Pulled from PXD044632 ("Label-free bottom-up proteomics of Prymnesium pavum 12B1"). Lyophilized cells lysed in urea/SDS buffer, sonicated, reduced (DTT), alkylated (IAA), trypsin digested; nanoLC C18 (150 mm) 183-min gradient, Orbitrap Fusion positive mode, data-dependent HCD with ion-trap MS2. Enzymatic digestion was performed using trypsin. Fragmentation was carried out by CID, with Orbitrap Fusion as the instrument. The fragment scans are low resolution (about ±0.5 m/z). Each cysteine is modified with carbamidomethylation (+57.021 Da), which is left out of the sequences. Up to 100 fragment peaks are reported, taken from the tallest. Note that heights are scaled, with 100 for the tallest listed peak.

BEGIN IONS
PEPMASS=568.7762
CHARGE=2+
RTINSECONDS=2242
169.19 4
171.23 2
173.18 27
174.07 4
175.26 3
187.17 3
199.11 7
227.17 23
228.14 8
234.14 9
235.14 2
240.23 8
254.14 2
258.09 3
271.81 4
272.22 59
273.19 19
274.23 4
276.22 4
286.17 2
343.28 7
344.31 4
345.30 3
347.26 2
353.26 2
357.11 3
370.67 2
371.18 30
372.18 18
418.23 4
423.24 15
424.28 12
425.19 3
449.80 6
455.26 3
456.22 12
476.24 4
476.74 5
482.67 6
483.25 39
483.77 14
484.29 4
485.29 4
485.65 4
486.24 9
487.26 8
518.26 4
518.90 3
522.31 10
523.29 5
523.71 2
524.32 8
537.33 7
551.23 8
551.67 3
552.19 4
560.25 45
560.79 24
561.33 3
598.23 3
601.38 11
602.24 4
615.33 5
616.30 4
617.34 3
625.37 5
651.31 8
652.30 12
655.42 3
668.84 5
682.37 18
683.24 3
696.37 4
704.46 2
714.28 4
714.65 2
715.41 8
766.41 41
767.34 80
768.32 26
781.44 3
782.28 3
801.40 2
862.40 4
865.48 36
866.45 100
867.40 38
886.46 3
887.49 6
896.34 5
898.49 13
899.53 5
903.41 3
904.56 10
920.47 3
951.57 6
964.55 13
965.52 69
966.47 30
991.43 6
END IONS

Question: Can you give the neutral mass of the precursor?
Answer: 1135.538 Da, calculated as (m/z − 1.00728) × 2.

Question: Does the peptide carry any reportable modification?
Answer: Yes, namely oxidation on M8.

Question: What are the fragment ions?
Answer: 276.22 -> y2 +EK, 423.24 -> y3 +M(ox), 522.31 -> y4 +V, 651.31 -> y5 +E, 766.41 -> y6 +D, 865.48 -> y7 +V, 964.55 -> y8 +V, 173.18 -> b2 +TA, 272.22 -> b3 +V, 371.18 -> b4 +V, 486.24 -> b5 +D, 615.33 -> b6 +E, 254.14 -> b3-H2O, 353.26 -> b4-H2O, 696.37 -> b7-H2O, 343.28 -> a4, 560.25 -> prec-H2O(2+)

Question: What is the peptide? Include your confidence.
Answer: TAVVDEVM(ox)EK
Match probability: 99%